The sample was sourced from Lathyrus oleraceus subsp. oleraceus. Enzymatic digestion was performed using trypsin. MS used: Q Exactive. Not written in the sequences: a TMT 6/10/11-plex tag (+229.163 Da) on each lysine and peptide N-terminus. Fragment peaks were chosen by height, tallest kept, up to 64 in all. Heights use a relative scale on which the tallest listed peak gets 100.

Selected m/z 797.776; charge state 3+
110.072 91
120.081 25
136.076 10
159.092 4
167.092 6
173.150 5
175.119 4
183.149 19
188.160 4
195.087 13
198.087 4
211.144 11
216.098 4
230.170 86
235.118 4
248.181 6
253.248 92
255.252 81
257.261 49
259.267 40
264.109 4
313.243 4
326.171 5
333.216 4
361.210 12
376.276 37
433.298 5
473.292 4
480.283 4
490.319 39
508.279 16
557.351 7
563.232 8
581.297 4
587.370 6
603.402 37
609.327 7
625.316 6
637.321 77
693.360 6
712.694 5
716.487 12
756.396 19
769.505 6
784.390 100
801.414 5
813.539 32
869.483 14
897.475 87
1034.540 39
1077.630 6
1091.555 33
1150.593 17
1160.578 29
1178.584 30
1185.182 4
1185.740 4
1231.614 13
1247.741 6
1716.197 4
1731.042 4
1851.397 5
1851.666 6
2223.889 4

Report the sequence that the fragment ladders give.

With a charge of 3+, the precursor at m/z 797.776 amounts to 2390.306 Da as a neutral molecule.

y ions read from the C-terminal end; the starting point is water plus a proton (19.018):
y1 376.276: +357.258 = K(+229.16)
y2 490.319: +114.043 = N
y3 603.402: +113.083 = L/I
y4 716.487: +113.085 = L/I
y5 813.539: +97.052 = P
Last y ion to MH+: 1577.77 = an unread stretch

b ions read from the N-terminal end; the starting point is a proton (1.007):
b1 361.210: +360.203 = M with the terminal +229.16
b2 508.279: +147.069 = F
b3 637.321: +129.042 = E
b4 784.390: +147.069 = F
b5 897.475: +113.085 = L/I
b6 1034.540: +137.065 = H
b7 1091.555: +57.015 = G
b8 1178.584: +87.029 = S

The complement of y 813.539 lies 400.20 from b 1178.584: an unread stretch

So far the sequence reads MFEFLHGS[gap 400.20]PLLNK, with masses in place of the unread parts. Leu and Ile weigh the same, so both are written L.

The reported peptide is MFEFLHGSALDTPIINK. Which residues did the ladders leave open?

ALDT accounts for the 400.20 gap (calc. 400.196).
Calculated mass 2390.307 Da; observed 2390.306 Da.

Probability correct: 0.99
Labelled peaks: 110.072 H immonium, 120.081 F immonium, 167.092 int(HG-CO), 183.149 int(PI-CO), 195.087 int(HG), 198.087 int(GSA-H2O), 211.144 int(PI), 216.098 int(GSA), 230.170 cleaved tag, 333.216 a1, 361.210 b1, 376.276 y1, 473.292 y2-NH3, 480.283 a2, 490.319 y2, 508.279 b2, 603.402 y3, 609.327 a3, 625.316 b9++, 637.321 b3, 716.487 y4, 756.396 a4, 784.390 b4, 813.539 y5, 869.483 y14-NH3++, 897.475 b5, 1034.540 b6, 1091.555 b7, 1150.593 a8, 1160.578 b8-H2O, 1178.584 b8, 1231.614 b9-H2O